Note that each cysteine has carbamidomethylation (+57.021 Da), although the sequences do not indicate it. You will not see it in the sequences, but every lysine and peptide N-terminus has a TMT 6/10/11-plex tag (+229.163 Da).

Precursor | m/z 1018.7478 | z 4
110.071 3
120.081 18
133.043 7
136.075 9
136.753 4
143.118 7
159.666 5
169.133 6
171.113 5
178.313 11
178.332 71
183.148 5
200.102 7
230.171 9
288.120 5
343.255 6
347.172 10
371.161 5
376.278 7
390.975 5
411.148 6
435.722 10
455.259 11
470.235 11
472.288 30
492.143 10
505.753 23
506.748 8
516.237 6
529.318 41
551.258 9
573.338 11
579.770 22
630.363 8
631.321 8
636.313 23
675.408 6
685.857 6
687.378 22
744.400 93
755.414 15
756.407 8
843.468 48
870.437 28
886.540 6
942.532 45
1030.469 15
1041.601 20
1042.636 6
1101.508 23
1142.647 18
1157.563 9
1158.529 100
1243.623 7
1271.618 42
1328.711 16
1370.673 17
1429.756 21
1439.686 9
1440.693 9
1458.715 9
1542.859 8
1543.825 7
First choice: LGEPEDCAGIVSFLCSEDASYITGETVVVGGGTPSRL (99%)
Mods: only the fixed ones
Theoretical neutral mass: 4070.9656 Da
Intensity explained: 69%
Backbone bonds with an ion: 21 of 36
Protein: Dehydrogenase/reductase SDR family member 4 (DHRS4, Q9BTZ2)
Residues: 242-278
Organism: Homo sapiens
Order not shown by the fragments: G2-E3, P4-E5, S12-Y21, G24-E25, P34-L37
Labelled peaks:
b9	1158.529
y8	744.400
y9	843.468
y10	942.532
b10	1271.618
b3	529.318
y4	472.288
b6	870.437
b8	1101.508
y7	687.378
y15	1429.756
y11	1041.601
y12	1142.647
imm F	120.081
b11	1370.673
y14	1328.711
b7	1030.469
b5	755.414
y5	573.338
y4-NH3	455.259
internal-CSED	492.143
b12-H2O iso1	1440.693
b12-H2O	1439.686
imm Y	136.075
whole tag	230.171
y16	1542.859
y6	630.363
imm C(cam)	133.043
a10	1243.623
internal-GI-CO	143.118
b1	343.255
internal-TGE	288.120
internal-GI	171.113

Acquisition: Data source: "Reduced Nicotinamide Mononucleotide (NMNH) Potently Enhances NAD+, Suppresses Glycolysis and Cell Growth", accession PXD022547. The sample analysed here came from Homo sapiens. Conditions of this sample: material: cultured cells. The digesting enzyme was trypsin. The measurements used Orbitrap Fusion Lumos as the mass spectrometer and HCD for fragmentation.